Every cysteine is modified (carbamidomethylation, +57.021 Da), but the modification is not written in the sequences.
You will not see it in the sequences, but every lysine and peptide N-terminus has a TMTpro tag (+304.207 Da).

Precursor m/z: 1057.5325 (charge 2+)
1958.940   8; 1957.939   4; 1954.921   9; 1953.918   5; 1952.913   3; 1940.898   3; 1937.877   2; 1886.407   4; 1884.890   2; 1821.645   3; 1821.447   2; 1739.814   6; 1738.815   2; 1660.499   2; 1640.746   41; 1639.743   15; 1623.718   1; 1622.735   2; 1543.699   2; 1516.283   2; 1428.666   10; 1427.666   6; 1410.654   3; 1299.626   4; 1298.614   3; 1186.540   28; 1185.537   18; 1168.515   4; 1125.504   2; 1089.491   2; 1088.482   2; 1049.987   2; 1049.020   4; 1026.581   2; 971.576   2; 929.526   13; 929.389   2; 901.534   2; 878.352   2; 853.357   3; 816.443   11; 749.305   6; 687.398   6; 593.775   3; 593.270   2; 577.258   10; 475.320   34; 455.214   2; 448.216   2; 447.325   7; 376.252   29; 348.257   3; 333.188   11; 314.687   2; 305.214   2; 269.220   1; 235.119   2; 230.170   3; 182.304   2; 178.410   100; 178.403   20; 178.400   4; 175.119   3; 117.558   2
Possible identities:
#1 AVPDEIPPLEGDEDASR (prob. 0.99)
Modified residues: only the fixed ones; Formula: C84[13C]7H145N21[15N]2O34; Calculated monoisotopic mass: 2113.0500 Da; Matched intensity: 44%; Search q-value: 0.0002; Termini: one end was not made by the enzyme
Fragment matches:
y1 175.12
cleaved tag 305.21
y3 333.19
a1 348.26
b1 376.25
a2 447.33
y4 448.22
PDEI internal 455.21
b2 475.32
y5 577.26
y11^2+ 593.27
y11^2+ iso1 593.78
b4 687.40
y7 749.31
b5 816.44
y8 878.35
a6 901.53
b6 929.53
b7 1026.58
parent-NH3^2+ 1049.02
y10 1088.48
y10 iso1 1089.49
y11-NH3 1168.52
y11 1185.54
y12 1298.61
y12 iso1 1299.63
y13 1427.67
y13 iso1 1428.67
y15 1639.74
y16 1738.82

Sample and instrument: The sample originates from Homo sapiens. Sample conditions: strain: HCT116; material: cell lysate; extract: soluble fraction after 48-58 °C heat gradient; multiplexed treatments: water control, O-acetyl-ADP-ribose, ADP-ribose, nicotinamide, NAD, AMP (1 mM each). The peptides result from digestion with trypsin. Fragmentation by HCD; spectra measured on Orbitrap Fusion Lumos.